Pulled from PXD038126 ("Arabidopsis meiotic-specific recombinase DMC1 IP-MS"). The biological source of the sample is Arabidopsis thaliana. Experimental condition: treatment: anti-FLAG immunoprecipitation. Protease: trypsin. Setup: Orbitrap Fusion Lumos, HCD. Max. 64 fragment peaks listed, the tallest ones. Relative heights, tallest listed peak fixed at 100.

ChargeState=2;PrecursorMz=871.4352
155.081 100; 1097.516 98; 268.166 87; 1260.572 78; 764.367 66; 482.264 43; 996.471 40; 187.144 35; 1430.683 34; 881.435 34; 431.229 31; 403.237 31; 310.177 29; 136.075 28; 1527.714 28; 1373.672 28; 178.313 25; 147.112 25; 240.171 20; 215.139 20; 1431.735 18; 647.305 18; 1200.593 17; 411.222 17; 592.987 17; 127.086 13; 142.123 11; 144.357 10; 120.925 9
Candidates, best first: {"ITPGLYTDENGVATYK": "near certain"}
Modified residues: none; Intensity explained: 84%; Bonds covered: 11 of 15; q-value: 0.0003; Order not fixed by the main ion series: I1-T2, E9-V12
Annotated peaks: PG-CO internal = 127.086 | immonium Y = 136.075 | y1 = 147.112 | PG internal = 155.081 | a2 = 187.144 | b2 = 215.139 | PGL internal = 268.166 | y2 = 310.177 | y3 = 411.222 | PGLY internal = 431.229 | y4 = 482.264 | PGLYTD internal = 647.305 | y14 2+ = 764.367 | y8 = 881.435 | y9 = 996.471 | y10 = 1097.516 | y11 = 1260.572 | y12 = 1373.672 | y13 = 1430.683 | y14 = 1527.714